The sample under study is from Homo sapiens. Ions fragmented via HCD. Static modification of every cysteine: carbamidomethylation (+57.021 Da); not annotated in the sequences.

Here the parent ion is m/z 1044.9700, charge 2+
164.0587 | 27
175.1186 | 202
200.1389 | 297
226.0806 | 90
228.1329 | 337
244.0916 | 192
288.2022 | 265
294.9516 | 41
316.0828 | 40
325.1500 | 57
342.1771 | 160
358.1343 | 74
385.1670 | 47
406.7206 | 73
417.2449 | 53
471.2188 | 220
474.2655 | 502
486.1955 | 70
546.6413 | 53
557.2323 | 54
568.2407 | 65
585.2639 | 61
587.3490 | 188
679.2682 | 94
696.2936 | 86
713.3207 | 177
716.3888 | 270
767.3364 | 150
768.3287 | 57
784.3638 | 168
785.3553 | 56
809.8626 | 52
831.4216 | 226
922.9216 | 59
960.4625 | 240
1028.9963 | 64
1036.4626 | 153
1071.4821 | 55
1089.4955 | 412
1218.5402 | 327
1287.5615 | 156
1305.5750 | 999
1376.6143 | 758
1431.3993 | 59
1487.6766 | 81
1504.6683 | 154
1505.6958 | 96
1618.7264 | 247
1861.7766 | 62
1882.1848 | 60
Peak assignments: 1305.5750 = y11 | 1376.6143 = y12 | 474.2655 = y4 | 1089.4955 = y9 | 228.1329 = b2 | 1218.5402 = y10 | 200.1389 = a2 | 716.3888 = y6 | 288.2022 = y2 | 1618.7264 = y14 | 960.4625 = y8 | 831.4216 = y7 | 471.2188 = b4 | 175.1186 = y1 | 244.0916 = int(NE) | 587.3490 = y5 | 713.3207 = b6 | 784.3638 = b7 | 342.1771 = b3 | 1287.5615 = y11-18 | 1504.6683 = y13 | 1036.4626 = prec-17^2+ | 767.3364 = b7-17 | 226.0806 = int(NE-18) | 696.2936 = b6-17 | 358.1343 = int(NEN) | 486.1955 = int(NENQ) | 568.2407 = b5-17 | 585.2639 = b5 | 325.1500 = b3-17 | 1071.4821 = y9-18 | 417.2449 = y3 | 809.8626 = y14^2+
Proposed sequence: NLNENQASEEEDELGELR
Conf.: 99%
Modifications: none
Calculated mass: 2087.9243 Da
Matched intensity: 88%
Cleavages seen: 16 of 17
Source protein: Protein phosphatase 1 regulatory subunit 1B (PPP1R1B, Q9UD71)
Measured neutral mass: 2087.925 Da